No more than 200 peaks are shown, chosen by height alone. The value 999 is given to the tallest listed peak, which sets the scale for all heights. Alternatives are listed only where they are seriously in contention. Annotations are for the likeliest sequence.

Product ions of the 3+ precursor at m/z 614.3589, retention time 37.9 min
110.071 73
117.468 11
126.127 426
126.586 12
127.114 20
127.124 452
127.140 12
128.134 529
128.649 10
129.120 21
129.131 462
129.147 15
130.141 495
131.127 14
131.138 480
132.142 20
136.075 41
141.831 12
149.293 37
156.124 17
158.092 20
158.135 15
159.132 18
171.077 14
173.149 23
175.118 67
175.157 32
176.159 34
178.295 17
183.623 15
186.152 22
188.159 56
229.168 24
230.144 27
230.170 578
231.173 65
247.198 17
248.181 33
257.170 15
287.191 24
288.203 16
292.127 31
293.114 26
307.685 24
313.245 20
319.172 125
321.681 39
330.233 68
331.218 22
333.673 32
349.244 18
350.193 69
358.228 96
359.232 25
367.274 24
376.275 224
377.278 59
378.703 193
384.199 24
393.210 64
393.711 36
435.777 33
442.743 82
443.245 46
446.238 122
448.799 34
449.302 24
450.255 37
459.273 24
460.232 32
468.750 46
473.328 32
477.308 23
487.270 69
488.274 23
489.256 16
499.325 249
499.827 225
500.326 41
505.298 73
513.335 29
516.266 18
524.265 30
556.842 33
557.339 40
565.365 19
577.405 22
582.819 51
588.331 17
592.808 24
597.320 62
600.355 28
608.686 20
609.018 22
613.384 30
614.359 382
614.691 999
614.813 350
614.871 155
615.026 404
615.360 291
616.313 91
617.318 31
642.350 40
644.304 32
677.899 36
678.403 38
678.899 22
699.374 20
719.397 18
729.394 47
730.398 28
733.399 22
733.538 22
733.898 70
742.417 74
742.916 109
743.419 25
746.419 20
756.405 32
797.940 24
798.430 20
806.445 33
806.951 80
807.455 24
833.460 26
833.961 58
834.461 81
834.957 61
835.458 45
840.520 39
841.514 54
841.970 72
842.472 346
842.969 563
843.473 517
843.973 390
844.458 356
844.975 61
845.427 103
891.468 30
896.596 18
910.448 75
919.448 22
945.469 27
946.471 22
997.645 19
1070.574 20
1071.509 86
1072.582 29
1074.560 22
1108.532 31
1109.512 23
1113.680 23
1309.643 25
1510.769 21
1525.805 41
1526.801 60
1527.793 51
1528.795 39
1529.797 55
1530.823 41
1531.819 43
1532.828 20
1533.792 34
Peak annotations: reporter = 126.127 | reporter = 127.124 | reporter = 127.140 | reporter = 128.134 | reporter = 129.131 | reporter = 130.141 | reporter = 131.138 | reporter iso1 = 132.142 | imm. Y = 136.075 | intact tag = 230.170 | intact tag iso1 = 231.173 | a1 = 330.233 | b1 = 358.228 | b1 iso1 = 359.232 | y2++ = 367.274 | y1 = 376.275 | y1 iso1 = 377.278 | y3++ = 448.799 | y3++ iso1 = 449.302 | a2 = 459.273 | b2 = 487.270 | b2 iso1 = 488.274 | y4++ = 499.325 | y4++ iso1 = 499.827 | y4++ iso2 = 500.326 | y5++ = 556.842 | y5++ iso1 = 557.339 | p-NH3+++ = 608.686 | p-NH3+++ iso1 = 609.018 | p+++ = 614.359 | b3 = 616.313 | b3 iso1 = 617.318 | y7++ = 677.899 | y7++ iso1 = 678.403 | y7++ iso2 = 678.899 | b4 = 729.394 | b4 iso1 = 730.398 | b8++ = 733.399 | y2 = 733.538 | y8++ = 742.417 | y8++ iso1 = 742.916 | y8++ iso2 = 743.419 | y3 = 896.596 | b6 = 945.469 | b6 iso1 = 946.471 | y4 = 997.645 | b7 = 1108.532
Peptide candidates: {"[TMT6plex]-QEEIDTYK[TMT6plex]K[TMT6plex]": 0.99}
Molecular formula: C74[13C]12H140N15[15N]3O25
Mass error: -0.1 ppm

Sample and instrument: Species listed for the study: Homo sapiens and Mus musculus. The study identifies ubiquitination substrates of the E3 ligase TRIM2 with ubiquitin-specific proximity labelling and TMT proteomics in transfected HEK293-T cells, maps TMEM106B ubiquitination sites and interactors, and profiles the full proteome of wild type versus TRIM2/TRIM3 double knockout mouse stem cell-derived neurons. Proteins were digested with trypsin. Precursors were fragmented using HCD.